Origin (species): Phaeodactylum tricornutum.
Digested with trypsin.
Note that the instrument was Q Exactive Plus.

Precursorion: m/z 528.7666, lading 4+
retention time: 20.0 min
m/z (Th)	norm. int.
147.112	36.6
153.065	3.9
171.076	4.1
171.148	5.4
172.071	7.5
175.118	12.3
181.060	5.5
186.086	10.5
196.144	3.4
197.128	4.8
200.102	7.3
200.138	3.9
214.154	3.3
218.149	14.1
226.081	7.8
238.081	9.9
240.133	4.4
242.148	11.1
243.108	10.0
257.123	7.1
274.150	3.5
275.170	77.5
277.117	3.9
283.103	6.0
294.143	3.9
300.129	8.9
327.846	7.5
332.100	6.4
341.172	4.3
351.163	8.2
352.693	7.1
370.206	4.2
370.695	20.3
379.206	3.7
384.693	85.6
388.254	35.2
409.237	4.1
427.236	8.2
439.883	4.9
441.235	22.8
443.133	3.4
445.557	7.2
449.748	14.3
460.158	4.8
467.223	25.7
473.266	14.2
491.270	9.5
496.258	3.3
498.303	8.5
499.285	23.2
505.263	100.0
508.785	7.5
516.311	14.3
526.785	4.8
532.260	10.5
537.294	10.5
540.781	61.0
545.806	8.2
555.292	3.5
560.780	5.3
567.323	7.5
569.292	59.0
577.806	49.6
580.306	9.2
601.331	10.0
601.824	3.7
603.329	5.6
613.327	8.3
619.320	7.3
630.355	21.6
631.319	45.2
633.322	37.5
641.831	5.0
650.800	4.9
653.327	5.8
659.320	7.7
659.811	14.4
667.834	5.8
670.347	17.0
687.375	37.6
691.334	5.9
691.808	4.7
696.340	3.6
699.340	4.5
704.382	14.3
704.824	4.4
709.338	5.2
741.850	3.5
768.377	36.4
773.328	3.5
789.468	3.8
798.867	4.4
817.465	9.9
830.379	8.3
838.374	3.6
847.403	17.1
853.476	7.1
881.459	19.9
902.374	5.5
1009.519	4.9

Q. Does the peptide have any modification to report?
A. Yes, the following: oxidation on M1 and carbamidomethylation on C12.

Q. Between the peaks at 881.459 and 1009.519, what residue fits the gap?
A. Gap of 128.060 observed, consistent with residue mass 128.059 for glutamine (Q).

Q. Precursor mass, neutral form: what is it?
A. The calculation (m/z − 1.00728) × 4 returns 2111.037 Da.

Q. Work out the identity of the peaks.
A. 147.112 -> y1 +K; 218.149 -> y2 +A; 275.170 -> y3 +G; 388.254 -> y4 +I; 516.311 -> y5 +Q; 630.355 -> y6 +N; 687.375 -> y7 +G; 847.403 -> y8 +C(cam); 631.319 -> b5; 768.377 -> b6 +H; 384.693 -> b6 2+; 881.459 -> b7 +I; 441.235 -> b7 2+; 1009.519 -> b8 +Q; 505.263 -> b8 2+; 540.781 -> b9 2+ +A; 569.292 -> b10 2+ +G; 633.322 -> b11 2+ +Q; 741.850 -> b13 2+ +C(cam)G; 798.867 -> b14 2+ +N; 200.138 -> y2-H2O; 499.285 -> y5-NH3; 613.327 -> y6-NH3; 670.347 -> y7-NH3; 830.379 -> y8-NH3; 567.323 -> b5-CH4SO; 704.382 -> b6-CH4SO; 817.465 -> b7-CH4SO; 496.258 -> b8-H2O 2+; 560.780 -> b10-NH3 2+; 704.824 -> b12-NH3 2+; 603.329 -> a5; 172.071 -> int. GN; 186.086 -> int. GQ; 200.102 -> int. QA; 214.154 -> int. IQ-CO; 242.148 -> int. IQ; 243.108 -> int. NQ; 257.123 -> int. QAG; 300.129 -> int. GNQ; 332.100 -> int. C(cam)GN; 370.206 -> int. IQAG; 379.206 -> int. HIQ; 460.158 -> int. QC(cam)GN

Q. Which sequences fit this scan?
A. M(ox)REVVHIQAGQC(cam)GNQIGAK
Estimated confidence: confident, 99%
Not ruled out: nothing close

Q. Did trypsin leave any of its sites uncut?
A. Cleavage did not occur after R2; the total is 1.